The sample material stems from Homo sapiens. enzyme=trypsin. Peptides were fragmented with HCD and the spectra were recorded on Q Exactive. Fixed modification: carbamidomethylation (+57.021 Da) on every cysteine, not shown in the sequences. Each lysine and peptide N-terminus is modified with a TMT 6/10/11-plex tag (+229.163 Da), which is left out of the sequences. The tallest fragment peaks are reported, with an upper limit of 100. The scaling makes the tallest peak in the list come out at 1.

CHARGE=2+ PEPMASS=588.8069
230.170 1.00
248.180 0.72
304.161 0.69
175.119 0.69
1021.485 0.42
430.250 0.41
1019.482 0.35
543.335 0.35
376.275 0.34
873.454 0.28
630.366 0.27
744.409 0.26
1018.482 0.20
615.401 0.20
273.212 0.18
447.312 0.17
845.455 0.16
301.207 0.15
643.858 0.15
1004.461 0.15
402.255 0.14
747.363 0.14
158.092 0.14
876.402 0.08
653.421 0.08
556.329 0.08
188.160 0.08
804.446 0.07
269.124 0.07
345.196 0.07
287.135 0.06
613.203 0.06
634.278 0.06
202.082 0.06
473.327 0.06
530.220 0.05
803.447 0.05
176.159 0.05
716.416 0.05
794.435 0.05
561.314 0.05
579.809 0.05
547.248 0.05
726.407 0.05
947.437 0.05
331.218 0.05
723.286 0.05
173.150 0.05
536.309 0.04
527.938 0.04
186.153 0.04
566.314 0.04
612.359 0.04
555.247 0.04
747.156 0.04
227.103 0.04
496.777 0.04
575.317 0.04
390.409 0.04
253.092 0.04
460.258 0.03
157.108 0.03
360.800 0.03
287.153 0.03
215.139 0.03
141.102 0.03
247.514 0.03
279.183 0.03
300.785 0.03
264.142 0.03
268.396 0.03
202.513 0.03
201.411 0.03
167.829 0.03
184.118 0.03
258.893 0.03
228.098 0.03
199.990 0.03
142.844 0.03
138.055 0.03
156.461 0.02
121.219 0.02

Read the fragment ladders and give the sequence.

The precursor has m/z 588.8069 and charge 2+, which gives a neutral mass of 1175.599 Da.

y series, reading in from the C-terminus, initial value water plus a proton (19.018):
y1 175.119: +156.101 = R
y2 304.161: +129.042 = E
y4 547.248: +243.087 = perhaps D + Q, or E + N, or G + W (order unknown)
y5 634.278: +87.030 = S
y6 747.363: +113.085 = L/I
y7 876.402: +129.039 = E
Subtracting the last y ion from MH+: 300.20 = A with the terminal +229.16

b series from the N-terminal end, starting value H+ (1.007):
b1 301.207: +300.200 = A with the terminal +229.16
b2 430.250: +129.043 = E
b3 543.335: +113.085 = L/I
b4 630.366: +87.031 = S
b5 744.409: +114.043 = N
b6 873.454: +129.045 = E
Subtract the last b ion from the whole peptide (MH+, less water): 285.14 = perhaps E + R, or V + W (order unknown)

Result: AELSNEER, 1175.599 Da (calculated). The masses do not tell L from I, so that choice is not read from the ladders.

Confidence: confident
Labelled peaks:
| m/z | ion |
|---|---|
| 157.108 | y1-H2O |
| 158.092 | y1-NH3 |
| 175.119 | y1 |
| 202.082 | SN internal |
| 230.170 | intact tag |
| 273.212 | a1 |
| 287.135 | y2-NH3 |
| 301.207 | b1 |
| 304.161 | y2 |
| 402.255 | a2 |
| 430.250 | b2 |
| 530.220 | y4-NH3 |
| 543.335 | b3 |
| 547.248 | y4 |
| 612.359 | b4-H2O |
| 630.366 | b4 |
| 634.278 | y5 |
| 716.416 | a5 |
| 744.409 | b5 |
| 747.363 | y6 |
| 845.455 | a6 |
| 873.454 | b6 |
| 876.402 | y7 |